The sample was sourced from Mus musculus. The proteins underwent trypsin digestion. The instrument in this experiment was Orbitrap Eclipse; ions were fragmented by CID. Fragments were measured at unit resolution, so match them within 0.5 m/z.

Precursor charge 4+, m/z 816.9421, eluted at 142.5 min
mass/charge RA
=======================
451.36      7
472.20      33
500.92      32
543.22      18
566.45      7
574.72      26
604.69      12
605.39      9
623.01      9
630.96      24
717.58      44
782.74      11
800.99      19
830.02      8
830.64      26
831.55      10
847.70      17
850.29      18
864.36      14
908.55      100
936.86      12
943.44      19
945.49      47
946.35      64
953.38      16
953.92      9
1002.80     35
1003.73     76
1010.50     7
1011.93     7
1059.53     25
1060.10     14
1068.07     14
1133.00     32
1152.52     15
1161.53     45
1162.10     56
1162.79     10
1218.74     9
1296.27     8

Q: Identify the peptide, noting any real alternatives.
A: [TMTpro]-DLAILLGM[Oxidation]LDPVEK[TMTpro]DDNNMPVTAR (confidence 0.98)

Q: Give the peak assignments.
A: 543.22 -> y5, 847.70 -> y12++, 945.49 -> y14++, 1002.80 -> y15++, 1059.53 -> y16++, 1133.00 -> y17++, 1161.53 -> y18++, 604.69 -> b3, 717.58 -> b4, 830.64 -> b5, 500.92 -> b7++, 574.72 -> b8++, 1296.27 -> b18++, 630.96 -> y14+++ or b9++, 831.55 -> b5 13C

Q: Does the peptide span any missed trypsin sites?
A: The enzyme failed to cut after K14, giving a count of 1.